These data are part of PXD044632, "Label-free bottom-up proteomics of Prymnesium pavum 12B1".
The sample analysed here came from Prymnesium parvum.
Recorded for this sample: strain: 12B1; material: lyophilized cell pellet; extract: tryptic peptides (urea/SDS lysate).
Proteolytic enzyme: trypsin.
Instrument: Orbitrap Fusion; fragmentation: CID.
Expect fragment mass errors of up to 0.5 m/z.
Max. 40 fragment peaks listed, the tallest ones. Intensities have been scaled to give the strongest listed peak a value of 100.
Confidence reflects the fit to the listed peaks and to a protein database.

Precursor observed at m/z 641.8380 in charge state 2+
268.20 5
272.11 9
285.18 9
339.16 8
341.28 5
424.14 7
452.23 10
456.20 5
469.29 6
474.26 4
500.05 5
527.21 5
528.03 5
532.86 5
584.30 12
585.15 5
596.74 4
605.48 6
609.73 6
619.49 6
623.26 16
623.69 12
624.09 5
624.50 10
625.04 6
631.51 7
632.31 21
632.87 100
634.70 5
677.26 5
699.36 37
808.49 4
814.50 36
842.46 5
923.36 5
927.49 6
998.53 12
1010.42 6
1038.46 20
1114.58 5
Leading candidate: QGVALDPQQQAK
Est. probability: 90%
Not ruled out: none
Elemental formula: C54H91N17O19
Mass error: -4.9 ppm
Backbone bonds with an ion: 5 of 11
Neutral mass: 1281.661 Da
Residues whose order the peaks leave open: Q1-V3, P7-Q8, Q9-K12
Peak labels:
268.20 5 b3-NH3
272.11 9 ?
285.18 9 b3
339.16 8 b4-NH3
341.28 5 ?
424.14 7 ?
452.23 10 b5-NH3
456.20 5 y4-H2O
469.29 6 b5
474.26 4 y4
500.05 5 ?
527.21 5 ?
528.03 5 ?
532.86 5 ?
584.30 12 b6 or y5-H2O
585.15 5 ?
596.74 4 ?
605.48 6 ?
609.73 6 ?
619.49 6 ?
623.26 16 ?
623.69 12 ?
624.09 5 ?
624.50 10 ?
625.04 6 ?
631.51 7 ?
632.31 21 ?
632.87 100 p-H2O 2+
634.70 5 ?
677.26 5 ?
699.36 37 y6
808.49 4 ?
814.50 36 y7
842.46 5 ?
923.36 5 ?
927.49 6 y8
998.53 12 y9
1010.42 6 ?
1038.46 20 ?
1114.58 5 ?